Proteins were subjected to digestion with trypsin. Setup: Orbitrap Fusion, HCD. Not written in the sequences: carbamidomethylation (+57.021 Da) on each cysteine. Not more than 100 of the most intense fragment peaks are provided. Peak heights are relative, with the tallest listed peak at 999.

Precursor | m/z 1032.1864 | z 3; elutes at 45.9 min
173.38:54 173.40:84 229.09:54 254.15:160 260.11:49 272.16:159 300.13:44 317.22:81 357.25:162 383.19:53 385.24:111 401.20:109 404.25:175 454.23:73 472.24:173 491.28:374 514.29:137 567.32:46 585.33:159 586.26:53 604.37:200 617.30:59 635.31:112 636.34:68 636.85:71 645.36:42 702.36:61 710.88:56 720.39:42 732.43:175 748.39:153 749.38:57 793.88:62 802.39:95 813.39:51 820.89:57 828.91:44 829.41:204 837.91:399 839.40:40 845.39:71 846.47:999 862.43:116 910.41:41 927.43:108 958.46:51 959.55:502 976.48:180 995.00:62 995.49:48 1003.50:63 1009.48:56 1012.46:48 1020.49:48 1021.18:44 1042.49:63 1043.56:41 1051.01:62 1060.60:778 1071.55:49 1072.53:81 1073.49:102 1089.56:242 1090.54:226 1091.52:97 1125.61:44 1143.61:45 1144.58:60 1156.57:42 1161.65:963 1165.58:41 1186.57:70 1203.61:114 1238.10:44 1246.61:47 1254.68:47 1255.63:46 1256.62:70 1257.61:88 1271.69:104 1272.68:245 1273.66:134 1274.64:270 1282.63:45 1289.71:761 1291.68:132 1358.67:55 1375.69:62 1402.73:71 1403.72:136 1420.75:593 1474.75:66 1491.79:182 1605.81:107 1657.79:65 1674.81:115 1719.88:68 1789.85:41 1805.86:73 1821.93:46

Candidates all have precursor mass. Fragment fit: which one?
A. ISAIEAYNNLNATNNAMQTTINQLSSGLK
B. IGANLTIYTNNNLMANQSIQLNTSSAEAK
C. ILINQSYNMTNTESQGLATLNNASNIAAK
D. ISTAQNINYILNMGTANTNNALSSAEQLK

The answer is A.

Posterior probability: 99%
Peak identities: 229.09 [int NN] | 254.15 [b3-H2O] | 260.11 [int MQ] | 272.16 [b3] | 300.13 [int NNA] | 317.22 [y3] | 357.25 [a4] | 385.24 [b4] | 404.25 [y4] | 491.28 [y5] | 514.29 [b5] | 567.32 [b6-H2O] | 585.33 [b6] | 604.37 [y6] | 645.36 [y12++] | 702.36 [y13-NH3++] | 710.88 [y13++] | 720.39 [a7] | 732.43 [y7] | 748.39 [b7] | 846.47 [y8] | 862.43 [b8] | 958.46 [b9-H2O] | 959.55 [y9] | 976.48 [b9] | 995.00 [y19-NH3++] | 1003.50 [y19++] | 1043.56 [y10-NH3] | 1060.60 [y10] | 1071.55 [b10-H2O] | 1072.53 [b10-NH3] | 1089.56 [b10] | 1161.65 [y11] | 1165.58 [y22-NH3++] | 1186.57 [b11-NH3] | 1203.61 [b11] | 1246.61 [y23-H2O++] | 1255.63 [y23++] | 1256.62 [b12-H2O] | 1257.61 [b12-NH3] | 1271.69 [y12-H2O] | 1272.68 [y12-NH3] | 1274.64 [b12] | 1282.63 [y24-NH3++] | 1289.71 [y12] | 1358.67 [b13-NH3] | 1375.69 [b13] | 1402.73 [y13-H2O] | 1403.72 [y13-NH3] | 1420.75 [y13] | 1474.75 [y14-NH3] | 1491.79 [y14] | 1605.81 [y15] | 1657.79 [b16-NH3] | 1674.81 [b16] | 1719.88 [y16] | 1805.86 [b17]